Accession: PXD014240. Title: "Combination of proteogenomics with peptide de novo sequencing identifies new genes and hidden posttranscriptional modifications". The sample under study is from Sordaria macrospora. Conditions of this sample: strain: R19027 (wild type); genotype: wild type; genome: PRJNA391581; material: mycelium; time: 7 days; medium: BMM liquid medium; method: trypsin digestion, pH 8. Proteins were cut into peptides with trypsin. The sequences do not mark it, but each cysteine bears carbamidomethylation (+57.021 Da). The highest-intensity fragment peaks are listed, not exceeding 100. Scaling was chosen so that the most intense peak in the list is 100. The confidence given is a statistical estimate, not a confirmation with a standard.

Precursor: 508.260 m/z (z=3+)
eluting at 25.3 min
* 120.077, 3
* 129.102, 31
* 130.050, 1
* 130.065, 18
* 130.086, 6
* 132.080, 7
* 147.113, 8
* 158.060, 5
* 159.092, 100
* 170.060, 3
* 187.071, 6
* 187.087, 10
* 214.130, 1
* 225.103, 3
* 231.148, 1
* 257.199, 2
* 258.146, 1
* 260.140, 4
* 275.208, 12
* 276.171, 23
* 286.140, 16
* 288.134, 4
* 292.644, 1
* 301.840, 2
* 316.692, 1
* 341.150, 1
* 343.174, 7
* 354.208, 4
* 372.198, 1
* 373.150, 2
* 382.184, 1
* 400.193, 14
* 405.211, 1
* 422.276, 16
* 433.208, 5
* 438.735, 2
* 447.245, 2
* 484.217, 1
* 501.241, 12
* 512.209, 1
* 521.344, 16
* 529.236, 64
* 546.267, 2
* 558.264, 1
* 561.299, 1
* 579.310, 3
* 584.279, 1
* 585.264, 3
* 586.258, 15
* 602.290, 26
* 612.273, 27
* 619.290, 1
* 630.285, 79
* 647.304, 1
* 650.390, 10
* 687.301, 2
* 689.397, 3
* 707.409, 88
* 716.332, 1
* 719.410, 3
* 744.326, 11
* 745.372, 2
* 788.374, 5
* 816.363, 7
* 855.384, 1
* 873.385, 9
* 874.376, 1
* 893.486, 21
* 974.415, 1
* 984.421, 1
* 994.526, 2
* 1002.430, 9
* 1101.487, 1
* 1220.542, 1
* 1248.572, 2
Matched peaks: y1 = 147.113, y2 = 275.208, y3 = 422.276, y4 = 521.344, y5 = 650.390, y6 = 707.409, y6(2+) = 354.208, y7 = 893.486, y7(2+) = 447.245, b2 = 214.130, b3 = 343.174, b4 = 400.193, b5 = 529.236, b6 = 630.285, b7 = 816.363, b8 = 873.385, b9 = 1002.430, b10 = 1101.487, b11 = 1248.572, y1-H2O = 129.102, y1-NH3 = 130.086, y2-H2O = 257.199, y5-H2O(2+) = 316.692, y6-H2O = 689.397, y7-NH3(2+) = 438.735, b4-H2O = 382.184, b5-NH3 = 512.209, b6-H2O = 612.273, b9-H2O = 984.421, a4 = 372.198, a5 = 501.241, a6 = 602.290, a7 = 788.374, internal GE = 187.071, internal TW-CO = 260.140, internal FK = 276.171, internal GEV = 286.140, internal TW = 288.134, internal WGE = 373.150, internal GEVF = 433.208, imm(W) = 159.092
Proposed peptides:
  RGEGETWGEVFKK (high, 99%)
Modified residues: none
Elemental formula: C68H103N19O21
Explained intensity: 85%
Cleavages seen: 11 of 12
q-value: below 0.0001
Protein: DUF952 domain protein (SMACR_06556, A0A8S9A011)